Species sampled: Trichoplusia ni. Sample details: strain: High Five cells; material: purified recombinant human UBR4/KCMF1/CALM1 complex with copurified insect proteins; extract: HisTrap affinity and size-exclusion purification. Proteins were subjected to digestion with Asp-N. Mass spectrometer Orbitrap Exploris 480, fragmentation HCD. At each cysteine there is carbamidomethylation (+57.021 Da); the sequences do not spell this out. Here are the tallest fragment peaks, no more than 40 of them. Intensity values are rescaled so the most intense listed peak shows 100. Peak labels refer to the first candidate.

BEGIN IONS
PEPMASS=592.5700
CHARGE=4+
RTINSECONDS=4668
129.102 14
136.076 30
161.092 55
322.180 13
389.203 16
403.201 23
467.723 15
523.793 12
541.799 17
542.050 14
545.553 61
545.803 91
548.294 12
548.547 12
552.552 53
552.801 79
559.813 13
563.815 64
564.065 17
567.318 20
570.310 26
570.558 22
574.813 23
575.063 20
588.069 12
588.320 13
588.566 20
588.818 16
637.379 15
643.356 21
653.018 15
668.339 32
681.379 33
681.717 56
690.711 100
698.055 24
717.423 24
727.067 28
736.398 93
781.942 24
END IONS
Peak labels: {"161.092": "y2+", "717.423": "y14++", "781.942": "y15++", "567.318": "y16+++", "563.815": "y21++++", "668.339": "b6+", "403.201": "b7++", "467.723": "b8++", "653.018": "b18+++", "690.711": "b19+++", "736.398": "b20+++", "637.379": "y12-H2O++", "588.069": "p-H2O++++", "588.320": "p-NH3++++", "564.065": "y21++++ 13C", "588.566": "p-NH3++++ 13C", "588.818": "p-NH3++++ 13C2"}
Ranking: {"DARVPEHEAAARALERLALHAA": 0.90}
Mods: none
Chemical formula: C101H167N35O31
Calculated mass: 2366.2567 Da
Error: -2.5 ppm
Backbone bonds with an ion: 7 of 21
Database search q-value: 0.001
Protein: protein-tyrosine-phosphatase (LOC113500185, A0A7E5W867)
Position in protein: 756-777
Species: Trichoplusia ni
Precursor neutral mass: 2366.251 Da
Stretches of unproven order: A2-E6, A9-A18